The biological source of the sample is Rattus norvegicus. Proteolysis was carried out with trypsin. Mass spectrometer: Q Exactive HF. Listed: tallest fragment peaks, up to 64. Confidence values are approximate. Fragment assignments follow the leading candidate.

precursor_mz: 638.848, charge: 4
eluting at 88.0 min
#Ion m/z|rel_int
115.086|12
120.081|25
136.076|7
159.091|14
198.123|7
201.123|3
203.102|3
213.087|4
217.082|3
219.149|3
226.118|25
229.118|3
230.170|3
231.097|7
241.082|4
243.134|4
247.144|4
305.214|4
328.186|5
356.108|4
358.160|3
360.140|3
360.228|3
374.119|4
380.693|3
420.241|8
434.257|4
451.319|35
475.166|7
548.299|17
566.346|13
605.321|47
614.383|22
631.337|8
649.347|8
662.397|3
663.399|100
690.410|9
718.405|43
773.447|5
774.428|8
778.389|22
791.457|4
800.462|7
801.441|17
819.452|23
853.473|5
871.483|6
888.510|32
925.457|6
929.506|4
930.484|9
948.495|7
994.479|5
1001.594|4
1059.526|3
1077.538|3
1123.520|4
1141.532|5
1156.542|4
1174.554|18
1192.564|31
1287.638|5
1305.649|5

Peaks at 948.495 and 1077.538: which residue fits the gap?
The peaks are 129.043 apart, matching glutamate (E) with residue mass 129.043.

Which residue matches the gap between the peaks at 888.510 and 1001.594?
Taking the difference yields 113.084, in agreement with leucine or isoleucine (L/I), residue mass 113.084.

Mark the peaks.
451.319  y1
566.346  y2
663.399  y3
791.457  y4
888.510  y5
1001.594  y6
420.241  b1
548.299  b2
605.321  b3
718.405  b4
819.452  b5
948.495  b6
1077.538  b7
1192.564  b8
1305.649  b9
773.447  y4-H2O
774.428  y4-NH3
871.483  y5-NH3
801.441  b5-H2O
930.484  b6-H2O
1059.526  b7-H2O
1174.554  b8-H2O
1287.638  b9-H2O
690.410  a4
198.123  int(PQ-CO)
201.123  int(DI-CO)
203.102  int(TE-CO)
213.087  int(PD)
219.149  int(VF-CO)
226.118  int(PQ)
229.118  int(DI)
231.097  int(TE)
247.144  int(VF)
328.186  int(DIV)
356.108  int(EED-H2O)
358.160  int(EDI)
360.140  int(TEE)
360.228  int(IVF)
374.119  int(EED)
475.166  int(TEED)
120.081  imm(F)
305.214  tag ion

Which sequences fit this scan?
{"(tmtpro)-DQGLTEEDIVFLPQPDK(tmtpro)": 0.99}

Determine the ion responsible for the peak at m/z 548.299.
The peak at m/z 548.299 is assigned to b2, which represents the first 2 residues (DQ), charge 1+.

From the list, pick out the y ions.
y1, y2, y3, y4, y5 and y6.

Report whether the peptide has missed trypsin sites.
No, none.

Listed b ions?
b1, b2, b3, b4, b5, b6, b7, b8 and b9.